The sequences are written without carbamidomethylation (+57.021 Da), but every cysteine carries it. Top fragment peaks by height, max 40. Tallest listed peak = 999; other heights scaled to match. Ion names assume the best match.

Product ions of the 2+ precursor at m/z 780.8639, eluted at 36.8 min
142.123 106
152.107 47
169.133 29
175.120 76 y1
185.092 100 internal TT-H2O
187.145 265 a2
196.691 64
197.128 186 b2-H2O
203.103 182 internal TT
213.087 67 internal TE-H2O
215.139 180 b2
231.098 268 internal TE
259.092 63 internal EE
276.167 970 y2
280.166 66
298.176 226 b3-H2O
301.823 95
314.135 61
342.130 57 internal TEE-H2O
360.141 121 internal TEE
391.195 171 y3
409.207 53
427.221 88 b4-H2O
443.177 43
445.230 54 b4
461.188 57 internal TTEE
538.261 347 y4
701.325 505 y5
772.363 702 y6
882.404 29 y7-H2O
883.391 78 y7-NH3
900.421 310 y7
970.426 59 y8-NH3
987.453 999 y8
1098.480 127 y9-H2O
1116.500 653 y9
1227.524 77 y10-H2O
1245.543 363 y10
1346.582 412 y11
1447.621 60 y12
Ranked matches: {"LTTEESQAYFDTR": "confident, 99%"}
Modified residues: none
Mass error: +1.8 ppm
Explained intensity: 93%
Cleavages seen: 12 of 12
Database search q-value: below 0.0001
Neutral mass: 1559.713 Da

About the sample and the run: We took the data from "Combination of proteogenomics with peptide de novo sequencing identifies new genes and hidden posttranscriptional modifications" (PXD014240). The origin of the sample is Sordaria macrospora. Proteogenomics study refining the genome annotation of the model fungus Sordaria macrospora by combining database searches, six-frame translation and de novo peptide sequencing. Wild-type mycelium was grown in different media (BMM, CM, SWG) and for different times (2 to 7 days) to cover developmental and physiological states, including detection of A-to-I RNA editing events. Conditions of this sample: strain: R19027 (wild type); genotype: wild type; genome: PRJNA391581; material: mycelium; time: 7 days; medium: BMM liquid medium; method: trypsin digestion, pH 8. The digestion used trypsin.